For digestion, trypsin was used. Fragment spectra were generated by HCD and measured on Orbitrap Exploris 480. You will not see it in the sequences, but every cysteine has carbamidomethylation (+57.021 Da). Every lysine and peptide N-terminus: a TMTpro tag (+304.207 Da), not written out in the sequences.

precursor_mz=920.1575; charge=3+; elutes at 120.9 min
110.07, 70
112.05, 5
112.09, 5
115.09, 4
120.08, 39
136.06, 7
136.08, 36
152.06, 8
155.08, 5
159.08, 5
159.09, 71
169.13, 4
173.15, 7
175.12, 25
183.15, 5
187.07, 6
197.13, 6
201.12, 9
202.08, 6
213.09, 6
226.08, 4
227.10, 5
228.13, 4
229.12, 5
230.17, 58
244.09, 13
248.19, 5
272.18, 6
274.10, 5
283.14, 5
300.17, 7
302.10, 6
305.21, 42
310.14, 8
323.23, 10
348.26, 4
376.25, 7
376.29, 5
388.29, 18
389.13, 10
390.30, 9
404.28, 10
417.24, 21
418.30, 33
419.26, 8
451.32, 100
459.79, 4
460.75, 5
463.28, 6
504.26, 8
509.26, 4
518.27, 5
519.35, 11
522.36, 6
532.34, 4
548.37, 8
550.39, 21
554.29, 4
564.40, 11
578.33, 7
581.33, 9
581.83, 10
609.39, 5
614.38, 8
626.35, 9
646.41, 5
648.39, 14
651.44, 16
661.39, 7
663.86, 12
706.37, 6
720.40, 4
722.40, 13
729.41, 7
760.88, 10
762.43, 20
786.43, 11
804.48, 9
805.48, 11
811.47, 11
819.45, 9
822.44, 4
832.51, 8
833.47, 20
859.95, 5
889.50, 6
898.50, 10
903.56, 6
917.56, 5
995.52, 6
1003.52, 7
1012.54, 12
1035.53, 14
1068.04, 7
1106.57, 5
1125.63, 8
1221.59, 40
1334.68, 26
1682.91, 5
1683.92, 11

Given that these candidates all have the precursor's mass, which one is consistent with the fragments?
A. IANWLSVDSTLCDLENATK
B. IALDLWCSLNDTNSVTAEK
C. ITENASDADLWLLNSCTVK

Best fit: C
Totals of matched b and y ions: 2 for A, 2 for B and 16 for C.

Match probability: 0.99
Fragment assignments: 159.09 [immonium W]; 274.10 [ASD internal]; 302.10 [DAD internal]; 305.21 [cleaved tag]; 389.13 [SDAD internal]; 390.30 [a1]; 418.30 [b1]; 451.32 [y1]; 519.35 [b2]; 550.39 [y2]; 648.39 [b3]; 651.44 [y3]; 762.43 [b4]; 811.47 [y4]; 833.47 [b5]; 898.50 [y5]; 995.52 [y6-NH3]; 1012.54 [y6]; 1035.53 [b7]; 1106.57 [b8]; 1125.63 [y7]; 1221.59 [b9]; 1334.68 [b10]